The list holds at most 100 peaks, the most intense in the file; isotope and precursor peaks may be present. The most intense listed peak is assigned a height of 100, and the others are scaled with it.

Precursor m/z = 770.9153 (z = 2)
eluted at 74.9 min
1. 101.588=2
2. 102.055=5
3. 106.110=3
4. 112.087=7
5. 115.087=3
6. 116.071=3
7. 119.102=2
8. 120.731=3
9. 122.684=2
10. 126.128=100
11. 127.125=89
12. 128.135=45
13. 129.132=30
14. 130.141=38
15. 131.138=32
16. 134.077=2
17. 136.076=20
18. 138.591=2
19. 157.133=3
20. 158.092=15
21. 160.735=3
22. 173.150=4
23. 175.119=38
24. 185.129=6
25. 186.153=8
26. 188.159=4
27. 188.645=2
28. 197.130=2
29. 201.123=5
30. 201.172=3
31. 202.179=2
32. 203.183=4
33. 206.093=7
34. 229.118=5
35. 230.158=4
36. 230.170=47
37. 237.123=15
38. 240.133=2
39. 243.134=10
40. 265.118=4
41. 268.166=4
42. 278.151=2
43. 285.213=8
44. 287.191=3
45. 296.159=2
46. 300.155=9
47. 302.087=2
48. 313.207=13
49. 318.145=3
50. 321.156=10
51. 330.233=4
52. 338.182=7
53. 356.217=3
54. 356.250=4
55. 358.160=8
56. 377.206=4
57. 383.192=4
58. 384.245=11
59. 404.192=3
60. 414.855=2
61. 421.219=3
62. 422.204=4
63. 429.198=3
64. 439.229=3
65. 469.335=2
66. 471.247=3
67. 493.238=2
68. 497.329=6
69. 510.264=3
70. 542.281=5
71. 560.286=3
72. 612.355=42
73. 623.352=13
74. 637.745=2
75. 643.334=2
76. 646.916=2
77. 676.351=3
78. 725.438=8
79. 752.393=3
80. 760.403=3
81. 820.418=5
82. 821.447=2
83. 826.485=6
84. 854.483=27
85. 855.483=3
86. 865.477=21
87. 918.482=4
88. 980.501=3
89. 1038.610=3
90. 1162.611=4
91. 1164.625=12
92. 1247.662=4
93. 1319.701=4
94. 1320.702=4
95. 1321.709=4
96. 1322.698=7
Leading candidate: [TMT6plex]-M[Oxidation]ALDIEIATYR (prob. 99%)
Modified residues: a TMT 6/10/11-plex tag on the N-terminus and oxidation on M1 | Monoisotopic mass: 1539.8170 Da | Explained intensity: 74% | Cleavages seen: 9 of 10 | Measured neutral mass: 1539.816 Da | Stretches of unproven order: A2-L3
Fragment matches: y1 at 175.119, y2 at 338.182, y3 at 439.229, y4 at 510.264, y5 at 623.352, y6 at 752.393, y7 at 865.477, y8 at 980.501, y10 at 1164.625, b1 at 377.206, b4 at 676.351, b6 at 918.482, y1-17 at 158.092, y2-17 at 321.156, y3-18 at 421.219, y3-17 at 422.204, y4-17 at 493.238, b2-64 at 384.245, b3-64 at 497.329, b4-64 at 612.355, b5-64 at 725.438, b6-64 at 854.483, internal-ALD at 300.155, internal-IEI at 356.217, internal-DIE at 358.160, internal-LDIE at 471.247, Imm-E at 102.055, Imm-R-17 at 112.087, Imm-Y at 136.076, tag ion at 230.170, reporter ion at 126.128, reporter ion at 127.125, reporter ion at 128.135, reporter ion at 129.132, reporter ion at 130.141, reporter ion at 131.138, b6-64 iso1 at 855.483

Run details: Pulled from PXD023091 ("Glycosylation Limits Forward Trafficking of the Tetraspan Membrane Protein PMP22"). The origin of the sample is Homo sapiens. Sample conditions: strain: HEK293; material: cell lysate; treatment: anti-myc co-immunoprecipitation (PMP22 bait); extract: anti-myc immunoprecipitate; method: TMT 6-plex, MudPIT LC-MS/MS. Proteolysis was carried out with trypsin. The data were collected using HCD fragmentation.